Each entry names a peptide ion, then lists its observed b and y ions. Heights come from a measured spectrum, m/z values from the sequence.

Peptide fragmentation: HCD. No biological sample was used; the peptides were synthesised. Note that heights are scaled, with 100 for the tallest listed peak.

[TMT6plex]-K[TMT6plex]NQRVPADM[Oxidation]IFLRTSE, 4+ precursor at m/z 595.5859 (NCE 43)
148.060,10 "y1";235.092,6 "y2";294.218,6 "b1^2+";329.215,17 "b4^3+";336.140,2 "y3";351.239,7 "b2^2+";362.238,2 "b5^3+";394.589,3 "b6^3+";415.268,10 "b3^2+";418.268,5 "b7^3+";
456.610,100 "b8^3+";492.241,8 "y4";493.319,8 "b4^2+";505.622,7 "b9^3+";542.853,2 "b5^2+";587.428,2 "b1";591.380,3 "b6^2+";605.325,24 "y5";626.898,4 "b7^2+";684.412,41 "b8^2+";
752.394,33 "y6";757.929,3 "b9^2+";865.478,9 "y7"

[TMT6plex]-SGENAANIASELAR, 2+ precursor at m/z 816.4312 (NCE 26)
175.119,100 "y1";246.156,11 "y2";317.202,47 "b1";359.240,74 "y3";374.224,13 "b2";488.283,9 "y4";503.266,83 "b3";575.315,20 "y5";617.309,42 "b4";646.352,43 "y6";
688.346,42 "b5";759.383,52 "b6";873.426,79 "b7";944.516,45 "y9";986.510,54 "b8";1015.553,32 "y10";1057.548,46 "b9";1129.596,75 "y11";1144.580,13 "b10";1273.622,63 "b11";
1315.660,51 "y13";1386.706,26 "b12";1457.743,58 "b13"

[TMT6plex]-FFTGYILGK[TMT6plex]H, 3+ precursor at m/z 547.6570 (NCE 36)
156.077,78 "y1";257.171,13 "y2^2+";285.682,49 "y3^2+";342.224,71 "y4^2+";377.239,14 "b1";398.766,11 "y5^2+";480.297,2 "y6^2+";508.808,1 "y7^2+";513.335,17 "y2";524.307,11 "b2";
559.332,2 "y8^2+";570.356,100 "y3";625.355,10 "b3";632.866,2 "y9^2+";682.376,88 "b4";743.447,27 "b9^2+";796.524,8 "y5";845.440,91 "b5";958.524,28 "b6";1016.609,1 "y7";
1071.608,4 "b7";1128.629,2 "b8"